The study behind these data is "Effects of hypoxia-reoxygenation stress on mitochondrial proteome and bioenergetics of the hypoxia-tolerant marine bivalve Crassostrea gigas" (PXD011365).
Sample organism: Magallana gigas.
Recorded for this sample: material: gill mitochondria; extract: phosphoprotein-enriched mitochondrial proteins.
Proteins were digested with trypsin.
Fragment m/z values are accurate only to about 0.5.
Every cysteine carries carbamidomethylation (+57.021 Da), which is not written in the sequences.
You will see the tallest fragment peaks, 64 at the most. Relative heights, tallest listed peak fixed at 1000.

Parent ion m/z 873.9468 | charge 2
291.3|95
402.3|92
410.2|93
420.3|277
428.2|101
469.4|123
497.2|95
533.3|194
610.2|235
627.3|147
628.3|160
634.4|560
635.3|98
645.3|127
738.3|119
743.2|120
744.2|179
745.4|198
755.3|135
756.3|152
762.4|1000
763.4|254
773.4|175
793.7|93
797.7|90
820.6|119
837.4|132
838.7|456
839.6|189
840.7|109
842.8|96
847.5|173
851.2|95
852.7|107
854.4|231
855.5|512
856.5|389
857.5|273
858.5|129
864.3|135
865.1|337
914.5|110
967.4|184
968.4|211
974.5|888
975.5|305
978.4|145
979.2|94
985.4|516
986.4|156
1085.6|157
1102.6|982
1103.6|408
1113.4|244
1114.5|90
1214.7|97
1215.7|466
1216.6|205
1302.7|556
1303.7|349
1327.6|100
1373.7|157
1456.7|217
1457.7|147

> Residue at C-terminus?
Lysine (K).

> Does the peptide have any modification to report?
Modifications to report: none.

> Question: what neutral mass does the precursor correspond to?
By the relation M = (m/z − 1.00728) × 2, M is 1745.879 Da.

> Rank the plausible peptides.
SGNDASLQVIQTLEGSK
Match confidence: firm

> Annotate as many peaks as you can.
420.3 y4; 533.3 y5; 634.4 y6; 762.4 y7; 974.5 y9; 1102.6 y10; 1215.7 y11; 1302.7 y12; 1373.7 y13; 645.3 b7; 773.4 b8; 985.4 b10; 1113.4 b11; 1214.7 b12; 1327.6 b13; 1456.7 b14; 627.3 b7-H2O; 628.3 b7-NH3; 755.3 b8-H2O; 756.3 b8-NH3; 854.4 b9-H2O; 967.4 b10-H2O; 968.4 b10-NH3; 1085.6 y10-NH3 or a11; 865.1 precursor-H2O^2; 635.3 y6 iso1; 763.4 y7 iso1; 975.5 y9 iso1; 986.4 b10 iso1; 1103.6 y10 iso1; 1114.5 b11 iso1; 1216.6 y11 iso1; 1303.7 y12 iso1; 1457.7 b14 iso1

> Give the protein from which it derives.
Integrin alpha second immunoglobulin-like domain-containing protein (A0A8W8M8W7), residues 339 to 355; number of other genes with the same peptide: 1.